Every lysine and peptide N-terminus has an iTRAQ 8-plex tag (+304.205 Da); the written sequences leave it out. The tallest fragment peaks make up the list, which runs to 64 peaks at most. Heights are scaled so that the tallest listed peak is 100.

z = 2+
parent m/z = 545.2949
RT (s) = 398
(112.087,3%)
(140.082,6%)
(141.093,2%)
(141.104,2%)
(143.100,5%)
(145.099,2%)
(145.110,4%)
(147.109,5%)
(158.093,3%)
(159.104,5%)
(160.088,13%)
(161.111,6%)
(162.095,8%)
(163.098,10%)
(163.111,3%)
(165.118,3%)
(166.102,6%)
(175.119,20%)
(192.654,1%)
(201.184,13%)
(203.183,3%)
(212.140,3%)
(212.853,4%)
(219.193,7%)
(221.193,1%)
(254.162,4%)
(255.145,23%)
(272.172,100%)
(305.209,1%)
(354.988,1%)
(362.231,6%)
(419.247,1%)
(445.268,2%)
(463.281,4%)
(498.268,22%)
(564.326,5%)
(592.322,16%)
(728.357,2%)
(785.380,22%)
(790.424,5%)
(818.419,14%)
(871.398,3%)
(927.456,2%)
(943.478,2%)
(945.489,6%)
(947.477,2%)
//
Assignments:
* 112.087 = Imm-R-NH3
* 158.093 = y1-NH3
* 175.119 = y1
* 254.162 = y2-H2O
* 255.145 = y2-NH3
* 272.172 = y2
* 362.231 = b1
* 445.268 = b2-H2O
* 463.281 = b2
* 498.268 = y4
* 564.326 = a3
* 592.322 = b3
* 728.357 = y6
* 790.424 = a5
* 818.419 = b5
Candidate sequences:
- GTEPEPR, 98%
Mods: only the fixed ones
Error: -1.5 ppm
Explained intensity: 60%
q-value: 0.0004

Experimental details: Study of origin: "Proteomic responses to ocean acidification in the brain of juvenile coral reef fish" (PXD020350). The specimen is from Acanthochromis polyacanthus. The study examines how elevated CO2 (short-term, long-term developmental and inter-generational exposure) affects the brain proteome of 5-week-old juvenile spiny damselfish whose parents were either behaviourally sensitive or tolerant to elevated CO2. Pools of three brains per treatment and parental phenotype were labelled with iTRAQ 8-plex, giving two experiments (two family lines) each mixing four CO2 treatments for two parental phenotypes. The sample: material: whole brain; time: juvenile, 5 weeks old; extract: protein, tryptic peptides, SCX fractionated; mixed channels: control and elevated CO2 (short-term, long-term, inter-generational) for sensitive and tolerant parental phenotypes. The protein sample was treated with trypsin for digestion. The mass spectrometer used for acquisition was Q Exactive HF.